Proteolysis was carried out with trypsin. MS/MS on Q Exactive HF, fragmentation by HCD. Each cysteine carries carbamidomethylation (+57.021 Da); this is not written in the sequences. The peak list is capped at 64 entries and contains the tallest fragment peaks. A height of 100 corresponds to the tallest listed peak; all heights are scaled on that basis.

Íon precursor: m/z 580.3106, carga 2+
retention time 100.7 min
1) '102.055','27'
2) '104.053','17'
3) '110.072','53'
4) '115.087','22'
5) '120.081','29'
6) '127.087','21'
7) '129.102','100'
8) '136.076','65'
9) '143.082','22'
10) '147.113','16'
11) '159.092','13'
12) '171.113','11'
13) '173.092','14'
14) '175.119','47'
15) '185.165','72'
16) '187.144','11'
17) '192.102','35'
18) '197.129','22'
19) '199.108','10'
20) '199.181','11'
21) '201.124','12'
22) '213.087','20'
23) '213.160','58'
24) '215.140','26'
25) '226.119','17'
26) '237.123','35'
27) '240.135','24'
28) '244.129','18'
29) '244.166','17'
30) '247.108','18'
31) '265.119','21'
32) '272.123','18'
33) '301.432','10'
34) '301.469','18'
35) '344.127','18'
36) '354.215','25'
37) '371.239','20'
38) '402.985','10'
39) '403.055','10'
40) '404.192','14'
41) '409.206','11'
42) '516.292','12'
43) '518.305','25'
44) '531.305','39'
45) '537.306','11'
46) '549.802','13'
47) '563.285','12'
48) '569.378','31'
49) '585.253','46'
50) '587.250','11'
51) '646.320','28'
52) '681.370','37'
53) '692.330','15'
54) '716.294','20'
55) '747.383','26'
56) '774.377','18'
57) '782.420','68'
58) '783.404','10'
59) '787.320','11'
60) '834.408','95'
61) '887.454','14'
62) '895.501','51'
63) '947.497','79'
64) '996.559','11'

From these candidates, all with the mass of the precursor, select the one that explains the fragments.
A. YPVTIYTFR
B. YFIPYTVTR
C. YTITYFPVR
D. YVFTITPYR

Choose C, YTITYFPVR. A count of matched b and y ions gives 2 for A, 2 for B, 8 for C and 2 for D.

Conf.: near certain
Annotated peaks:
| m/z | ion |
|---|---|
| 120.081 | immonium F |
| 136.076 | immonium Y |
| 175.119 | y1+ |
| 237.123 | a2+ |
| 247.108 | b2-H2O+ |
| 265.119 | b2+ |
| 354.215 | y3-NH3+ |
| 371.239 | y3+ |
| 518.305 | y4+ |
| 681.370 | y5+ |
| 782.420 | y6+ |
| 895.501 | y7+ |
| 996.559 | y8+ |